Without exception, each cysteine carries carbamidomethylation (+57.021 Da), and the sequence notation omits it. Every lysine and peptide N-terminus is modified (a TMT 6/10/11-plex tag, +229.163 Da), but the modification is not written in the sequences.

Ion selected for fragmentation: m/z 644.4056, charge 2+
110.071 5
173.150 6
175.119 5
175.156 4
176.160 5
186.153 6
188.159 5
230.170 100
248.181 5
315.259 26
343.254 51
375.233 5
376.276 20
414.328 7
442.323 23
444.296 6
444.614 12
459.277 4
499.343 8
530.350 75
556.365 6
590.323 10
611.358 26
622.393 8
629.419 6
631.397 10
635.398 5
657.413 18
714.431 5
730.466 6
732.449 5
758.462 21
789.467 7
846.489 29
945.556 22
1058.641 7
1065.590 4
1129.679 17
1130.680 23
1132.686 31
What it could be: {"LVGGTTPGK": "99%"}
Mass error: +0.2 ppm
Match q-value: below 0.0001
Protein's organism: Rattus norvegicus
Order taken from the database: P7-G8
Peak annotations:
230.170	intact tag
530.350	y3+
343.254	b1+
846.489	y7+
315.259	a1+
442.323	b2+
945.556	y8+
758.462	b6+
376.276	y1+
657.413	b5+
631.397	y4+
499.343	b3+
414.328	a2+
789.467	y6+
556.365	b4+
629.419	a5+
730.466	a6+
714.431	y5-H2O+
635.398	precursor-H2O++
732.449	y5+

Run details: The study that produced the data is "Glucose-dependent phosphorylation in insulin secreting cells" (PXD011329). organism=Rattus norvegicus. Recorded for this sample: strain: INS-1E; material: cell lysate; medium: Krebs-Ringer bicarbonate HEPES buffer; multiplexed conditions: high glucose 16.7 mM and low glucose 2.5 mM at 5, 30 and 60 min. Proteolytic enzyme: trypsin. Data were collected on LTQ Orbitrap Elite.